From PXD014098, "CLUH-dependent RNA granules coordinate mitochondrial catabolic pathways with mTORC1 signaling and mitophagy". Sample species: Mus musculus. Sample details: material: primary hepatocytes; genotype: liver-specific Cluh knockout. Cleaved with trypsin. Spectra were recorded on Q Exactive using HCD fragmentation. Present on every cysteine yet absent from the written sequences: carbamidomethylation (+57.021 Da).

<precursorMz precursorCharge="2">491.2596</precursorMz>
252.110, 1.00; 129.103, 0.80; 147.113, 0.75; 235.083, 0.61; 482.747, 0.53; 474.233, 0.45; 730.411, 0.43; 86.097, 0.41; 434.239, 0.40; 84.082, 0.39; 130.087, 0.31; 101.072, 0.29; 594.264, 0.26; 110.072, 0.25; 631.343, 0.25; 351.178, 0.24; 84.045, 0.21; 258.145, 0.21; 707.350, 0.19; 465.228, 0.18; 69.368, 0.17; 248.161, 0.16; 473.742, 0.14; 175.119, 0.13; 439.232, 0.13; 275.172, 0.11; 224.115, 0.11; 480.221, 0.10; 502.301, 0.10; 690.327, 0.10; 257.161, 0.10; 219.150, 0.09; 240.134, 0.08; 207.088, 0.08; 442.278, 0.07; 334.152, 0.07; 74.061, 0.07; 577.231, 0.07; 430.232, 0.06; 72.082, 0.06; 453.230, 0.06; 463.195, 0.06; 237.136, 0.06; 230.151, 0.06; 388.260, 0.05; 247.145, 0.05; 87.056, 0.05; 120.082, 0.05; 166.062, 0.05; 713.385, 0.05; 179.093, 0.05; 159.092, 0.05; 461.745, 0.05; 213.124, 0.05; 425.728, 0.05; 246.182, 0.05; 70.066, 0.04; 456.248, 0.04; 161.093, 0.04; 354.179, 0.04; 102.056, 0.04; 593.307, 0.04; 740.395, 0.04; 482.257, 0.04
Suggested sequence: NHVENLQK (confident)
Mods: none
Chemical formula: C41H68N14O14
Explained intensity: 78%
Taxon: Mus musculus
Precursor neutral mass: 980.505 Da
Residues whose order the peaks leave open: none
Fragment annotation: 147.113: y1, 275.172: y2, 388.260: y3, 502.301: y4, 631.343: y5, 730.411: y6, 434.239: y7^2+, 252.110: b2, 351.178: b3, 480.221: b4, 594.264: b5, 707.350: b6, 354.179: b6^2+, 129.103: y1-H2O, 130.087: y1-NH3, 257.161: y2-H2O, 258.145: y2-NH3, 713.385: y6-NH3, 425.728: y7-NH3^2+, 235.083: b2-NH3, 334.152: b3-NH3, 463.195: b4-NH3, 690.327: b6-NH3, 87.056: a1, 224.115: a2, 482.257: parent-H2O^2+, 482.747: parent-NH3^2+, 237.136: internal-HV, 456.248: internal-VENL, 72.082: immonium V, 84.045: immonium E-H2O, 84.082: immonium K-NH3, 86.097: immonium L/I, 101.072: immonium Q, 102.056: immonium E, 110.072: immonium H